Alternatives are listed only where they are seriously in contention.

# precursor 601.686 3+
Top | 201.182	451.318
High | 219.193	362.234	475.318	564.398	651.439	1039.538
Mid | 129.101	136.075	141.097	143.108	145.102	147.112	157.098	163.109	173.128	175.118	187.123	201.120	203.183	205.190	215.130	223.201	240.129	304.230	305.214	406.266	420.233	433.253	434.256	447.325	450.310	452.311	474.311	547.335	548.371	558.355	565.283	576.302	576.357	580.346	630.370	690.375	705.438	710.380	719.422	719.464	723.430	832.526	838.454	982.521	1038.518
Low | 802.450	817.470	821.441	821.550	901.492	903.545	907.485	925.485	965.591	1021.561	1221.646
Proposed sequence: (+304.21)-GITFDSGGISIK(+304.21), probability 99%
Mods: an iTRAQ 8-plex tag on the N-terminus and an iTRAQ 8-plex tag on K12
Elemental formula: C67[13C]14H135N19[15N]2O24
Theoretical neutral mass: 1802.0399 Da
Explained intensity: 45%
Backbone bonds with an ion: 11 of 11
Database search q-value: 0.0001
Protein match: Cytosol aminopeptidase (LAP3, P28838)
Species: Homo sapiens
Annotation: intact tag = 305.214, b1 = 362.234, a2 = 447.325, y1 = 451.318, b2 = 475.318, a3 = 548.371, b3-H2O = 558.355, y2 = 564.398, b3 = 576.357, y3 = 651.439, b4 = 723.430, y5 = 821.550, b5 = 838.454, b6-H2O = 907.485, b6 = 925.485, y7 = 965.591, b7 = 982.521, b8 = 1039.538, b10-H2O = 1221.646

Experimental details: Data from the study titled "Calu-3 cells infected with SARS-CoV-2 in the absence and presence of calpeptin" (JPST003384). The sample material stems from Homo sapiens. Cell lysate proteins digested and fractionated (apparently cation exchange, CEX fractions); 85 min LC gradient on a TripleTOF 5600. Experimental condition: strain: Calu-3; material: cells. Protein cleavage by trypsin. For these measurements the instrument was TripleTOF 5600.